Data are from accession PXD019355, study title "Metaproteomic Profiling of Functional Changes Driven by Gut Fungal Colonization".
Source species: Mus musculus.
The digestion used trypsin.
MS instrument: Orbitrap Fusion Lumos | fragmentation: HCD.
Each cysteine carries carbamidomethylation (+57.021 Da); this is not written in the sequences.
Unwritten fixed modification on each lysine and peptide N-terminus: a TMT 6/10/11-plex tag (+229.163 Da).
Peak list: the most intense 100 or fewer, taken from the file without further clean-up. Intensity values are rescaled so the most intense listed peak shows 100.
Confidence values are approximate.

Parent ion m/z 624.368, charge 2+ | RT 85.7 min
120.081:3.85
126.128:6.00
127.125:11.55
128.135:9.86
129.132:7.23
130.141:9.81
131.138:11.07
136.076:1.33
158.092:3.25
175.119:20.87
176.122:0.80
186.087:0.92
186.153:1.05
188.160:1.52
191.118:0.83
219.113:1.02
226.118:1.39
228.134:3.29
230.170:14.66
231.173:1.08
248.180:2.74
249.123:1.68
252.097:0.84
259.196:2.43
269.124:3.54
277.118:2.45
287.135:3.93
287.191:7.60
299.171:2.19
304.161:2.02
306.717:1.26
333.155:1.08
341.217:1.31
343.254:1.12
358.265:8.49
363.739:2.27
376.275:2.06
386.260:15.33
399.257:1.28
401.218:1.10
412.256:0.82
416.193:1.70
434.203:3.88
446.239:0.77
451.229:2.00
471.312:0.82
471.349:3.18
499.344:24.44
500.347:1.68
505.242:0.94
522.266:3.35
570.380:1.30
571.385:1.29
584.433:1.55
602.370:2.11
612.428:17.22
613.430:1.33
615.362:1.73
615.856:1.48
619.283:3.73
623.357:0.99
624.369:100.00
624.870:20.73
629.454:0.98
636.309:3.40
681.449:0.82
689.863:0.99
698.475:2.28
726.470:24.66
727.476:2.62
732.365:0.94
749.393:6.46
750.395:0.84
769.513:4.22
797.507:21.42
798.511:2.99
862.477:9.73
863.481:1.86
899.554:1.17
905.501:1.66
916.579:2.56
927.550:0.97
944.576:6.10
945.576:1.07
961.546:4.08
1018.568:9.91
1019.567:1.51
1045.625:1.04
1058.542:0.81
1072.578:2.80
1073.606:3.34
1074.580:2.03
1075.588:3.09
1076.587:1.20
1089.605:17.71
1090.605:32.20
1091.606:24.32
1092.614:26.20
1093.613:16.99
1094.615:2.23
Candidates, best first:
* GVILNAFER, high, 99%
Mods: only the fixed ones; Formula: C54[13C]4H95N14[15N]O15; Intensity explained: 71%; From protein: Meprin A subunit beta (Mep1b, Q61847); Residues: 90-98; Taxon: Mus musculus; Measured neutral mass: 1246.721 Da
Assigned peaks: [(624.369, "p++"), (726.470, "b5"), (499.344, "b3"), (797.507, "b6"), (175.119, "y1"), (624.870, "p++ M+1"), (612.428, "b4"), (386.260, "b2"), (230.170, "whole tag"), (127.125, "tag reporter"), (131.138, "tag reporter"), (128.135, "tag reporter"), (130.141, "tag reporter"), (862.477, "y7"), (358.265, "a2"), (287.191, "b1"), (129.132, "tag reporter"), (749.393, "y6"), (944.576, "b7"), (126.128, "tag reporter"), (769.513, "a6"), (961.546, "y8"), (287.135, "y2-NH3"), (434.203, "y3-NH3"), (120.081, "Imm-F"), (619.283, "y5-NH3"), (636.309, "y5"), (522.266, "y4"), (228.134, "LN internal"), (158.092, "y1-NH3"), (471.349, "a3"), (798.511, "b6 M+1"), (727.476, "b5 M+1"), (916.579, "a7"), (277.118, "FE internal"), (259.196, "a1"), (698.475, "a5"), (299.171, "LNA internal"), (304.161, "y2"), (451.229, "y3"), (863.481, "y7 M+1"), (615.362, "p-H2O++"), (249.123, "FE-CO internal"), (500.347, "b3 M+1"), (584.433, "a4"), (615.856, "p-NH3++"), (613.430, "b4 M+1"), (341.217, "ILN internal"), (333.155, "NAF internal"), (231.173, "whole tag M+1"), (945.576, "b7 M+1"), (219.113, "AF internal"), (927.550, "b7-NH3"), (505.242, "y4-NH3"), (732.365, "y6-NH3"), (186.087, "NA internal"), (750.395, "y6 M+1"), (191.118, "AF-CO internal"), (412.256, "ILNA internal"), (176.122, "y1 M+1"), (446.239, "LNAF internal")]